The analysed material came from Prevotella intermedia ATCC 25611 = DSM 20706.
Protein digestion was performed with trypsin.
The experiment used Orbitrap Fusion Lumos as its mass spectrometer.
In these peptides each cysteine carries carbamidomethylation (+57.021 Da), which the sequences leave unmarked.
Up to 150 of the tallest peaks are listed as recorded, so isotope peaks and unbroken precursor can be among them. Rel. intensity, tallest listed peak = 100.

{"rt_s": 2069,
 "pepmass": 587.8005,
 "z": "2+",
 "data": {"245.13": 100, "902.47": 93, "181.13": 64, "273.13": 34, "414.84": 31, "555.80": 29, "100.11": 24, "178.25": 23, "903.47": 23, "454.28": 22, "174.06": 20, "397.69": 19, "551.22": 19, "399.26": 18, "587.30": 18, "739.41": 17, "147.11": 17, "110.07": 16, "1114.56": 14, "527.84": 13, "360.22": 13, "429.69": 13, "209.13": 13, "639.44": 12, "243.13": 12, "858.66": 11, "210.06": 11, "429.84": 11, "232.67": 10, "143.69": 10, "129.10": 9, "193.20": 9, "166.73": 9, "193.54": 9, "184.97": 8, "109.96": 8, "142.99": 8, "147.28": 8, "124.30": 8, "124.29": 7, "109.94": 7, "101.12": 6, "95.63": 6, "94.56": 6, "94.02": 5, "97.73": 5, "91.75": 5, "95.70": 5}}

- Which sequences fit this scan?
  [Delta:H(2)C(2)]-M[Oxidation]VYDVAHAVK, highly likely

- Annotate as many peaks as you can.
  147.11 → y1
454.28 → y4
739.41 → y7
902.47 → y8
174.06 → b1
273.13 → b2
551.22 → b4
429.69 → b7++
129.10 → y1-H2O
209.13 → b2-CH4SO
245.13 → a2
555.80 → prec-CH4SO++
110.07 → imm H
903.47 → y8 M+1

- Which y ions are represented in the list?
  y1, y4, y7 and y8.